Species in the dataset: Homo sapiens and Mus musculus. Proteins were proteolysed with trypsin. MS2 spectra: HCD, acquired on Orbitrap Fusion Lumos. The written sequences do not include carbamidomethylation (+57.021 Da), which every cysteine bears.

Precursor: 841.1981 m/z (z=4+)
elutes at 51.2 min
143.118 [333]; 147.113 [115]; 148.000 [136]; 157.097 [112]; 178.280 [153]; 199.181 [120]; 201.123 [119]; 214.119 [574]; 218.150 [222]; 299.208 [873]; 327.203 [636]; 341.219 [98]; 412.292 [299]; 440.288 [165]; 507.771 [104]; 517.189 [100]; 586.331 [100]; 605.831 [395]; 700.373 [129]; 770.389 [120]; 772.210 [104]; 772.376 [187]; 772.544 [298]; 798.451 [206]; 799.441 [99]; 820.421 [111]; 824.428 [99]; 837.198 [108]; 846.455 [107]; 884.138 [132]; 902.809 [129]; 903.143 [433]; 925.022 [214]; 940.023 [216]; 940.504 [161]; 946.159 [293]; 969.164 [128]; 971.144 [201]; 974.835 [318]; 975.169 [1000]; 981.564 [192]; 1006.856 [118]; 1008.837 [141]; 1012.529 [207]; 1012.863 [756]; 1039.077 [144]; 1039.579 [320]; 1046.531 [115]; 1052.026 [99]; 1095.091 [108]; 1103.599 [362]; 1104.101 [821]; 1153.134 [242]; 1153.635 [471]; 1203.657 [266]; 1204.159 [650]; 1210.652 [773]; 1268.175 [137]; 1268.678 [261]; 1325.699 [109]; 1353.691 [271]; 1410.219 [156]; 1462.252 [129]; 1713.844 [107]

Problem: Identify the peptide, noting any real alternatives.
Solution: GVGIISEGNETVEDIAARLNIPVSQVNPRDAK
Chance of being right: 99%

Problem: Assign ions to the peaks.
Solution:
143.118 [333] [none]; 147.113 [115] [y1]; 148.000 [136] [none]; 157.097 [112] [b2]; 178.280 [153] [none]; 199.181 [120] [none]; 201.123 [119] [y2-NH3]; 214.119 [574] [b3]; 218.150 [222] [y2]; 299.208 [873] [a4]; 327.203 [636] [b4]; 341.219 [98] [internal LNI]; 412.292 [299] [a5]; 440.288 [165] [b5]; 507.771 [104] [y9++]; 517.189 [100] [none]; 586.331 [100] [y5]; 605.831 [395] [y11++]; 700.373 [129] [y6]; 770.389 [120] [none]; 772.210 [104] [none]; 772.376 [187] [none]; 772.544 [298] [none]; 798.451 [206] [none]; 799.441 [99] [y7]; 820.421 [111] [none]; 824.428 [99] [none]; 837.198 [108] [none]; 846.455 [107] [none]; 884.138 [132] [none]; 902.809 [129] [y25+++]; 903.143 [433] [none]; 925.022 [214] [y17++]; 940.023 [216] [none]; 940.504 [161] [none]; 946.159 [293] [none]; 969.164 [128] [none]; 971.144 [201] [none]; 974.835 [318] [y27+++]; 975.169 [1000] [y27+++ iso1]; 981.564 [192] [y18++]; 1006.856 [118] [none]; 1008.837 [141] [none]; 1012.529 [207] [y28+++]; 1012.863 [756] [none]; 1039.077 [144] [y19++]; 1039.579 [320] [y19++ iso1]; 1046.531 [115] [none]; 1052.026 [99] [none]; 1095.091 [108] [y20-NH3++]; 1103.599 [362] [y20++]; 1104.101 [821] [y20++ iso1]; 1153.134 [242] [y21++]; 1153.635 [471] [y21++ iso1]; 1203.657 [266] [y22++]; 1204.159 [650] [y22++ iso1]; 1210.652 [773] [y11]; 1268.175 [137] [y23++]; 1268.678 [261] [y23++ iso1]; 1325.699 [109] [none]; 1353.691 [271] [none]; 1410.219 [156] [none]; 1462.252 [129] [none]; 1713.844 [107] [none]

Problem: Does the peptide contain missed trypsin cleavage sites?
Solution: Missed after R18 and R29; count 2.

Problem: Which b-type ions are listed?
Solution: b2, b3, b4 and b5.